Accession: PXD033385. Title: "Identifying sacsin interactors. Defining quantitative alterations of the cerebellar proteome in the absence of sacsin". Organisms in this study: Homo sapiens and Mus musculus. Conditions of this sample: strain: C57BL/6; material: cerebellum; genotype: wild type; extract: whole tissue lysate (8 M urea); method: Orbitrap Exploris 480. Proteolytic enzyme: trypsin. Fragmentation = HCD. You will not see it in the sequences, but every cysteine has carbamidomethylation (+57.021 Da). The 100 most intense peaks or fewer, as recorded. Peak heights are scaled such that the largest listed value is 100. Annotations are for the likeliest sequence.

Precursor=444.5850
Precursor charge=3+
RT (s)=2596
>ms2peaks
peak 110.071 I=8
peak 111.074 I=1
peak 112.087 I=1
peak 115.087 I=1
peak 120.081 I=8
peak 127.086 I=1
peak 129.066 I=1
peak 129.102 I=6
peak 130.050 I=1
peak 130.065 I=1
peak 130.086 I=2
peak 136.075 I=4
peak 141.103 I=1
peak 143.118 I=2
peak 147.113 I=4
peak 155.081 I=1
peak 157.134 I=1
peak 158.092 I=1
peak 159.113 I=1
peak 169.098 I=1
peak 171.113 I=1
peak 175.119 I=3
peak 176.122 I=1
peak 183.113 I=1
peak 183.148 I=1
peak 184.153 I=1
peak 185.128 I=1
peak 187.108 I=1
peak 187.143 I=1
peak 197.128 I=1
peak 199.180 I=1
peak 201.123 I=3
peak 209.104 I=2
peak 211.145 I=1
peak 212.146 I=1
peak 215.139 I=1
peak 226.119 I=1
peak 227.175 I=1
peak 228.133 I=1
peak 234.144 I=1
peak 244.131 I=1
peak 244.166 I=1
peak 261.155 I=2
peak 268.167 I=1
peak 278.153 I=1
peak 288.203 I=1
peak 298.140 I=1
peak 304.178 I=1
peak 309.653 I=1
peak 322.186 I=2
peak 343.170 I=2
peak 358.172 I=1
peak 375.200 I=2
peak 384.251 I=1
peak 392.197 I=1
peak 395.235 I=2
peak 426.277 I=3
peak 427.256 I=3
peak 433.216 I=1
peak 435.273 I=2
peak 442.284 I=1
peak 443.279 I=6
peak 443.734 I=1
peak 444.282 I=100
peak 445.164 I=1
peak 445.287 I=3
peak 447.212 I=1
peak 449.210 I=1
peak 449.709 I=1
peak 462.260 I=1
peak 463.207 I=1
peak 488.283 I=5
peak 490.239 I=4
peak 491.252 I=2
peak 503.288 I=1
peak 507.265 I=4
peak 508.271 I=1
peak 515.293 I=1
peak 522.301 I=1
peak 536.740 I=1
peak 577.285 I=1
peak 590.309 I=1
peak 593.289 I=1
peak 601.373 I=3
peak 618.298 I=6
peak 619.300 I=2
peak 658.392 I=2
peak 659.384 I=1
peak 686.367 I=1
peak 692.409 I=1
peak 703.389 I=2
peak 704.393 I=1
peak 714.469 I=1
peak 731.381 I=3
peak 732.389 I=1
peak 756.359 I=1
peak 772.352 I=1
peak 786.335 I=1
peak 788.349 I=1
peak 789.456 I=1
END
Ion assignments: y_1 (147.113), y_2 (261.155), y_3 (375.200), y_4 (488.283), y_5 (601.373), b_3 (343.170), b_4 (490.239), b_5 (618.298), b_5^2 (309.653), b_6 (731.381), y_1-18 (129.102), y_1-17 (130.086), y_2-17 (244.131), y_3-17 (358.172), y_9-17^2 (515.293), a_6 (703.389), Imm-R-17 (112.087), Imm-F (120.081), b_5+i (619.300), a_6+i (704.393), b_6+i (732.389)
Hits:
  REGFQLLLNNK (prob. 99%)
Modifications: none; Calculated mass: 1330.7357 Da; Share of listed intensity explained: 22%; Neutral mass: 1330.733 Da